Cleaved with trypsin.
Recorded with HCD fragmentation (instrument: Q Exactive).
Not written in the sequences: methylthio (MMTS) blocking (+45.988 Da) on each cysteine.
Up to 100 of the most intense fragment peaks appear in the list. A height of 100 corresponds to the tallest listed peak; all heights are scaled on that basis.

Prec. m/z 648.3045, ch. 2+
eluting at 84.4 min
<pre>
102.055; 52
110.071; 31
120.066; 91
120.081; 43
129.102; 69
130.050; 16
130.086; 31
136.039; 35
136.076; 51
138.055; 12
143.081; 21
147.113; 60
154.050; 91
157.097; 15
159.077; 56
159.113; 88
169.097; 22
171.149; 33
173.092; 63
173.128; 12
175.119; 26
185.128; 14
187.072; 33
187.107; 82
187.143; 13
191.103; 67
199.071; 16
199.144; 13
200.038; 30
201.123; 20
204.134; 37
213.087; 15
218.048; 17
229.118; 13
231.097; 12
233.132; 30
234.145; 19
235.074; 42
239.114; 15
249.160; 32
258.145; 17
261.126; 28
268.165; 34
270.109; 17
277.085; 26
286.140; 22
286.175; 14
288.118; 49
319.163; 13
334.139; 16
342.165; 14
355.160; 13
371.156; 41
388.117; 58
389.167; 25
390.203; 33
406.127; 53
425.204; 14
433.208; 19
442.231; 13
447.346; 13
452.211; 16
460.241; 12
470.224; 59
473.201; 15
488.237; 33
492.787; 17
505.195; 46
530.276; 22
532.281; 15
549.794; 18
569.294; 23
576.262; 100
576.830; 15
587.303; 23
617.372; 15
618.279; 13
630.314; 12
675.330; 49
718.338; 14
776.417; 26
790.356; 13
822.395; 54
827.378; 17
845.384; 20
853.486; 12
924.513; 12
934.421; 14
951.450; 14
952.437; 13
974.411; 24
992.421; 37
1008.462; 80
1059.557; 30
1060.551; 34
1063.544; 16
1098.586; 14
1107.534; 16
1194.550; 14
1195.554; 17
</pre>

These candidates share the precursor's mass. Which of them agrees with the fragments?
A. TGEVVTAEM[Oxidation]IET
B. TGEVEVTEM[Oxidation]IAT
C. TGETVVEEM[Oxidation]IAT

TGETVVEEM[Oxidation]IAT, labeled C.

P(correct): 0.99
Assigned peaks: {"102.055": "y1-H2O", "120.066": "y1", "159.077": "b2", "173.092": "y2-H2O", "191.103": "y2", "270.109": "b3-H2O", "286.175": "y3-H2O", "288.118": "b3", "371.156": "b4-H2O", "388.117": "int EEM[Oxidation]-H2O", "389.167": "b4", "406.127": "int EEM[Oxidation]", "433.208": "y4-H2O", "460.241": "a5", "470.224": "b5-H2O", "488.237": "b5", "505.195": "int VEEM[Oxidation]", "569.294": "b6-H2O", "587.303": "b6", "790.356": "y7-H2O", "827.378": "b8-H2O", "845.384": "b8", "974.411": "b9-H2O", "992.421": "b9", "1194.550": "y11", "1195.554": "y11 13C"}